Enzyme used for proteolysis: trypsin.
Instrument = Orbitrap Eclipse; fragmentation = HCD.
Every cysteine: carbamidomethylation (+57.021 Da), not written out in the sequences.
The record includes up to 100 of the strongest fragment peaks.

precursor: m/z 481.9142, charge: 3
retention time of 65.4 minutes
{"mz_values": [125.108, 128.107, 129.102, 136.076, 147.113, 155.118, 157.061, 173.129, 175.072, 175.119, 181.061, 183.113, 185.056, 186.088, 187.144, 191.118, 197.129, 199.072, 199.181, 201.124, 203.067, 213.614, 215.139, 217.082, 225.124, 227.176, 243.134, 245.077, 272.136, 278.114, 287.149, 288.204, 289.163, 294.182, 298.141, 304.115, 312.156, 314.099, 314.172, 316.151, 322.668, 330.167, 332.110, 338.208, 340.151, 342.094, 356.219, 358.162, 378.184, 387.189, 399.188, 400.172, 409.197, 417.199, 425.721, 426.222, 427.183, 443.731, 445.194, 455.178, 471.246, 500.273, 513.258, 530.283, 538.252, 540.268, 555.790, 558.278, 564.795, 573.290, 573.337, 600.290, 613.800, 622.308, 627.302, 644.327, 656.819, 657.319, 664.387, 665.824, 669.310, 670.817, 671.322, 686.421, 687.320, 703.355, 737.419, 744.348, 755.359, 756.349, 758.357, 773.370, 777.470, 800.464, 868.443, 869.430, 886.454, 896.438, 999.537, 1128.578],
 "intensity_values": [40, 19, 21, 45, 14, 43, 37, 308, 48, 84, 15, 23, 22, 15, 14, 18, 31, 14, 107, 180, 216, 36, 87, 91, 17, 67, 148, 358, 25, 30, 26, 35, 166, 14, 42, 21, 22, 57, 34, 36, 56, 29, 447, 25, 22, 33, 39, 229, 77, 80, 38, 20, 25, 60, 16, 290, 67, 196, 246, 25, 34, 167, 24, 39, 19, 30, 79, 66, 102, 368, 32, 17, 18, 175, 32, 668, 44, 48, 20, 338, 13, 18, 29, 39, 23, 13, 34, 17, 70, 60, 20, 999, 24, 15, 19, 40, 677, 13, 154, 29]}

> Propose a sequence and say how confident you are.
LSDELLEAFHNR
Probability: 99%

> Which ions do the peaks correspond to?
a2 173.129
internal-SD-28 175.072
y1 175.119
b2-18 183.113
internal-SD-18 185.056
internal-LL-28 199.181
b2 201.124
internal-SD 203.067
y3^2+ 213.614
internal-EL-28 215.139
internal-DE-28 217.082
internal-EL-18 225.124
internal-LL 227.176
internal-EL 243.134
internal-DE 245.077
y2-17 272.136
y4^2+ 287.149
y2 289.163
b3-18 298.141
internal-SDE-18 314.099
internal-LEA 314.172
b3 316.151
y5^2+ 322.668
internal-SDE 332.110
internal-ELL-18 338.208
internal-DEL-18 340.151
internal-ELL 356.219
internal-DEL 358.162
y6-18^2+ 378.184
y6^2+ 387.189
y3-17 409.197
a4 417.199
y3 426.222
b4-18 427.183
y7^2+ 443.731
b4 445.194
internal-DELL 471.246
y8^2+ 500.273
a5 530.283
b5-18 540.268
y9-18^2+ 555.790
b5 558.278
y9^2+ 564.795
y4 573.290
y10-17^2+ 613.800
y10^2+ 622.308
y5-17 627.302
y5 644.327
y11-18^2+ 656.819
y11-18^2+ iso1 657.319
y11^2+ 665.824
y6-18 755.359
y6-17 756.349
y6 773.370
y7-18 868.443
y7-17 869.430
y7 886.454
y8 999.537
y9 1128.578